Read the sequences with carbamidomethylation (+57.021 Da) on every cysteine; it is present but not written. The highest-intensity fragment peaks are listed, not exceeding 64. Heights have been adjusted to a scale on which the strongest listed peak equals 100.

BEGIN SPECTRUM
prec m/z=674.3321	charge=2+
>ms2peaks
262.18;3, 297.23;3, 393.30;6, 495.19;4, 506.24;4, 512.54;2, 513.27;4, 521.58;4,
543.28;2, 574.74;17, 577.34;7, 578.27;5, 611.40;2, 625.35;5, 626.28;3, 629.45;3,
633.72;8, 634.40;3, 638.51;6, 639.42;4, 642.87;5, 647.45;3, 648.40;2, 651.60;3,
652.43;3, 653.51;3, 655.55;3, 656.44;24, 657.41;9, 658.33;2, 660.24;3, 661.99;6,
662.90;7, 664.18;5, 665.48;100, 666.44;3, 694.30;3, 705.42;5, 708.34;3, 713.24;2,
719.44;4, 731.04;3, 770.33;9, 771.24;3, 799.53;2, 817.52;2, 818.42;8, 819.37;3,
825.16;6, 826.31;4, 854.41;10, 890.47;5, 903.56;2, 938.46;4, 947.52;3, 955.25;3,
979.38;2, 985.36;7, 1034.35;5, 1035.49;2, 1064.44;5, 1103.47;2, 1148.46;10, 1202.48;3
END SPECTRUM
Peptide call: QGQSELQALMDK
Assignment confidence: 99%
Modifications: none | Chemical formula: C55H94N16O21S | Monoisotopic mass: 1346.6500 Da | Mass error: -0.3 ppm | Precursor neutral mass: 1346.650 Da | Residues the ladder does not order: Q1-Q3, D11-K12
Explained peaks: y2 262.18, b3-NH3 297.23, y3 393.30, y4 506.24, b5-NH3 513.27, y5 577.34, b6-H2O 625.35, precursor-H2O++ 665.48, y6 705.42, y7 818.42, y7 13C 819.37, b9-NH3 938.46, y8 947.52, y9 1034.35, y9 13C 1035.49

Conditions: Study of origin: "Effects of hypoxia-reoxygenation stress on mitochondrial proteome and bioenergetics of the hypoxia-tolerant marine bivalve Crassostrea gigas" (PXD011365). Species: Magallana gigas. The sample: material: gill mitochondria; extract: phosphoprotein-enriched mitochondrial proteins. Protein digestion was performed with trypsin. Fragment tolerance: 0.5 m/z.